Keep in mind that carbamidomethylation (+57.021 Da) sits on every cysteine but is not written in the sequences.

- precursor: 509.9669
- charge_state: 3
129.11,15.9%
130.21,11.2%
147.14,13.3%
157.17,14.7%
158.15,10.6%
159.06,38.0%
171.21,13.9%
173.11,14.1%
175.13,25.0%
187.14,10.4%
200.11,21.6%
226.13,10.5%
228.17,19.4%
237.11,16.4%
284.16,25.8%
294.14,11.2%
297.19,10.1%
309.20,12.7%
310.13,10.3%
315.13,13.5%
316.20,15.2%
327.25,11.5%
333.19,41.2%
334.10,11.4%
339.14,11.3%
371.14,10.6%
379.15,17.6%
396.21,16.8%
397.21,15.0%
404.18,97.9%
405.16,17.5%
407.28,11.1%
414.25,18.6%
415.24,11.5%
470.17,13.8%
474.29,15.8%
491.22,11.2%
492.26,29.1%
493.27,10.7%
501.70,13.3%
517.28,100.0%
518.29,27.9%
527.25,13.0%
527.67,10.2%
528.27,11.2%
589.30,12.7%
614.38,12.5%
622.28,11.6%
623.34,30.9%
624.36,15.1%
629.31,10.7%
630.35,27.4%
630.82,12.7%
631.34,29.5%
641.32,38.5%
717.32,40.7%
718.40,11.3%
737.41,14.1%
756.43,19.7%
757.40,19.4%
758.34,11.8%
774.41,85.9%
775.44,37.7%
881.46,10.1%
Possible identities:
#1 QVVSLNIGSLIAGTR - 99%
Mods: none
Monoisotopic mass: 1526.8780 Da
Intensity explained: 54%
Backbone bonds with an ion: 12 of 14
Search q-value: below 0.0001
Protein match: ATPase AAA-2 (Tery_3380, Q10Z43)
Organism: Trichodesmium erythraeum
Stretches of unproven order: Q1-V2, G13-T14
Assignments:
m/z 517.28: y5
m/z 404.18: y4
m/z 774.41: y8
m/z 333.19: y3
m/z 717.32: y7
m/z 641.32: b6
m/z 775.44: y8 isotope
m/z 623.34: b6-H2O
m/z 518.29: y5 isotope
m/z 630.35: y6
m/z 175.13: y1
m/z 200.11: a2
m/z 228.17: b2
m/z 414.25: b4
m/z 405.16: y4 isotope
m/z 396.21: b4-H2O
m/z 624.36: b6-H2O isotope
m/z 315.13: y3-H2O
m/z 527.25: b5
m/z 309.20: b3-H2O
m/z 327.25: b3
m/z 718.40: y7 isotope

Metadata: The sample is from Trichodesmium erythraeum IMS101. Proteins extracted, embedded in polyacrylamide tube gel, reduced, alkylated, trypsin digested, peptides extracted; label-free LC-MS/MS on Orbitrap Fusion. Digest: trypsin. The mass spectrometer was Orbitrap Fusion. MS2 resolution: low (0.5 m/z tolerance).